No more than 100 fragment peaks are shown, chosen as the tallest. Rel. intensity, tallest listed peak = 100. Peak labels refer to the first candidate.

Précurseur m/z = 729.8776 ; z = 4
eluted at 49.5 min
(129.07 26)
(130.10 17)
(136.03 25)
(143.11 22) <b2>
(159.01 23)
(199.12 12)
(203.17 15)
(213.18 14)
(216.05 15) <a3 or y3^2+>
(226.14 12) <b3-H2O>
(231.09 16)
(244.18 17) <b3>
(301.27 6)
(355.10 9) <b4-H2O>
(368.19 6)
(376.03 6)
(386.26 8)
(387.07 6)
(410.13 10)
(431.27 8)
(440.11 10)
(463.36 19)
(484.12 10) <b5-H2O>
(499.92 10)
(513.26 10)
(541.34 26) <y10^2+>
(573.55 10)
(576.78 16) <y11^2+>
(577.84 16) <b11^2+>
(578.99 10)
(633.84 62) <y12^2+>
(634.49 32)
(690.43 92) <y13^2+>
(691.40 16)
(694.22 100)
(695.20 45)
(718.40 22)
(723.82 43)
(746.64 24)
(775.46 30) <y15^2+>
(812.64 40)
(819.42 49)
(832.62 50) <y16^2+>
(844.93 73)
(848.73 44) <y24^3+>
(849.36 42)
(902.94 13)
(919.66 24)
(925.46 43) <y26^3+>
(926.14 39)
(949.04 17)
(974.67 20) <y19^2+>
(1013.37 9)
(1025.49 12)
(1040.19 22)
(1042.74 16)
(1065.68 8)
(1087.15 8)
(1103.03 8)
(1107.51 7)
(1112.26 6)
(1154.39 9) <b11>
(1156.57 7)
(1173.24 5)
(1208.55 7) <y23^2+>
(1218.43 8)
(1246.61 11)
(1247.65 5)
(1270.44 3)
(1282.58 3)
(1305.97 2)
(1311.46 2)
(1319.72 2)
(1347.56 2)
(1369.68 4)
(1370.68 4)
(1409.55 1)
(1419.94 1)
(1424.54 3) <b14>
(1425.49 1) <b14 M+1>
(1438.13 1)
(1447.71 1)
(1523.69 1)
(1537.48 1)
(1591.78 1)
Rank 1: AATEEENSHGQVNGILNAPSLGSPIRVR
Est. probability: 99%
PTMs: none | Molecular formula: C122H202N40O43 | Cleavages seen: 13 of 27 | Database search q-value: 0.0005

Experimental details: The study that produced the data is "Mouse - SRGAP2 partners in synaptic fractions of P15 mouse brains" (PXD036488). Source organism: Mus musculus. Sample conditions: strain: Swiss; material: brain synaptic membrane fraction; time: postnatal day 15; extract: co-immunoprecipitation, on-bead tryptic digest. Enzyme: trypsin. Acquisition: HCD on Orbitrap Fusion. Low-resolution MS/MS; allow 0.5 m/z on fragment masses.